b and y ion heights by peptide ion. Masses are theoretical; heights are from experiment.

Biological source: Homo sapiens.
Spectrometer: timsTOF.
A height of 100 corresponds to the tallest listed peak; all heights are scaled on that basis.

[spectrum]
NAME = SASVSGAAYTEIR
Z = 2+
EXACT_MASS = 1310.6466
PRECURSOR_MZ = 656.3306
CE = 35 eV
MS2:
[631.305,100] <b8>
[681.357,27] <y5>
[752.394,35] <y6>
[880.452,44] <y8>
[967.484,19] <y9>
[1153.585,46] <y11>

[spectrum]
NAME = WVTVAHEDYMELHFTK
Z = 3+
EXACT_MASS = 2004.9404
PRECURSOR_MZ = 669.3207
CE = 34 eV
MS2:
[286.155,26] <b2>
[395.229,29] <y3>
[532.288,60] <y4>
[534.763,56] <y8++>
[645.372,100] <y5>
[656.798,41] <y10++>
[694.367,22] <b6>
[725.327,36] <y11++>
[760.846,28] <y12++>
[774.414,56] <y6>
[810.380,93] <y13++>
[860.904,91] <y14++>
[905.455,20] <y7>
[910.438,37] <y15++>
[930.425,31] <b15++>
[938.437,32] <b8>
[1068.518,33] <y8>
[1101.500,20] <b9>
[1183.545,51] <y9>
[1312.588,38] <y10>

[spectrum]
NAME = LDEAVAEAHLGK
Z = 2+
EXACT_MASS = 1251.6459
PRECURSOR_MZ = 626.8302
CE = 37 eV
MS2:
[229.118,56] <b2>
[358.161,47] <b3>
[429.198,54] <b4>
[454.277,59] <y4>
[525.314,66] <y5>
[528.266,37] <b5>
[654.357,50] <y6>
[725.394,100] <y7>
[799.383,19] <b8>
[824.462,50] <y8>
[895.500,25] <y9>
[936.442,29] <b9>
[1024.542,11] <y10>
[1049.526,23] <b10>
[1139.569,20] <y11>

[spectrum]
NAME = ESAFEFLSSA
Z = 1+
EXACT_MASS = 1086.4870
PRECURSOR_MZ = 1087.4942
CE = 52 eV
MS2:
[264.119,100] <y3>
[435.187,53] <b4>
[524.271,28] <y5>
[564.230,15] <b5>
[653.314,45] <y6>
[711.298,34] <b6>
[824.383,59] <b7>
[911.415,38] <b8>
[998.447,39] <b9>

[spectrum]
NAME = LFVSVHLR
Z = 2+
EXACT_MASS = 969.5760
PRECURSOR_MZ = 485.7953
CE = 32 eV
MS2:
[288.203,42] <y2>
[425.262,50] <y3>
[524.330,28] <y4>
[611.362,100] <y5>
[710.431,44] <y6>
[857.499,34] <y7>

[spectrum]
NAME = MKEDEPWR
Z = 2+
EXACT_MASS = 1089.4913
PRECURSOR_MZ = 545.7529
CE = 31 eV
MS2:
[260.143,33] <b2>
[361.198,44] <y2>
[389.185,67] <b3>
[458.251,72] <y3>
[587.294,76] <y4>
[633.255,56] <b5>
[702.321,100] <y5>
[831.363,51] <y6>
[959.458,50] <y7>

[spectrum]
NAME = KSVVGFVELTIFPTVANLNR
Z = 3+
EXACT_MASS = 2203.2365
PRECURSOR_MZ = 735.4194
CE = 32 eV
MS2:
[471.293,45] <b5>
[516.285,29] <y9++>
[587.326,16] <y5>
[846.472,55] <b8>
[867.483,38] <y15++>
[884.495,57] <y8>
[959.556,15] <b9>
[1031.563,100] <y9>
[1060.604,15] <b10>
[1173.688,39] <b11>